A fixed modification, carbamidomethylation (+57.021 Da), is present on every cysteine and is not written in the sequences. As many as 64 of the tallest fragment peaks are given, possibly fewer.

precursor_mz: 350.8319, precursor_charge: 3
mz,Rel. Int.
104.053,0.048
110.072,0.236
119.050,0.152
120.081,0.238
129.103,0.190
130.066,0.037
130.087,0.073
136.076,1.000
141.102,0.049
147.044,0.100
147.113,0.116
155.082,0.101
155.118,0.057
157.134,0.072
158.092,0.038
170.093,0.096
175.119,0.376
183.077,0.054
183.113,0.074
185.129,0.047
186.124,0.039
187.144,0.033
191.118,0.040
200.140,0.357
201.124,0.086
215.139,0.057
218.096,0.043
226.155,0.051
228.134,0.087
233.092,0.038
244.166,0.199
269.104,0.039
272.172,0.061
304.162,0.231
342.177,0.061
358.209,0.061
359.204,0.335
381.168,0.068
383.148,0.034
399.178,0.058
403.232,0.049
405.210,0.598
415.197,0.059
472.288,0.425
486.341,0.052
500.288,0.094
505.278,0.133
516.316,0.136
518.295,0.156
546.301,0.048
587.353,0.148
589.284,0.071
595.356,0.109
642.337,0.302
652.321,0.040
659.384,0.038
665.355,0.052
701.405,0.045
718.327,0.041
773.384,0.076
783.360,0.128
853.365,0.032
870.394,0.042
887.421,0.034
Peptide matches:
1) YNMHFNPK | confident, 99%
Elemental formula: C48H67N13O12S
Monoisotopic mass: 1049.4753 Da
Precursor mass error: -1.3 ppm
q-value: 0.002
Source protein: Heat shock protein, mitochondrial, putative (Tb11.02.0250, Q386P5)
Protein positions: 678-685
Observed mass: 1049.474 Da
What each peak is:
136.076  Y immonium
642.337  y5
120.081  F immonium
110.072  H immonium
244.166  y2
129.103  y1-H2O
505.278  y4
147.113  y1
773.384  y6
130.087  y1-NH3
358.209  y3
399.178  int HFN
226.155  y2-H2O
104.053  M immonium
870.394  y7-NH3
887.421  y7
383.148  int NMH

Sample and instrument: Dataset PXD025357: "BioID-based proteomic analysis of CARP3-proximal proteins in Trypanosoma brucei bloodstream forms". The biological source of the sample is Trypanosoma brucei. Sample details: material: cells; time: bloodstream form. Enzyme used for proteolysis: trypsin. The experiment used Q Exactive as its mass spectrometer. Peaks come from MaxQuant's processed lists, in which most multiply charged fragments are given as 1+.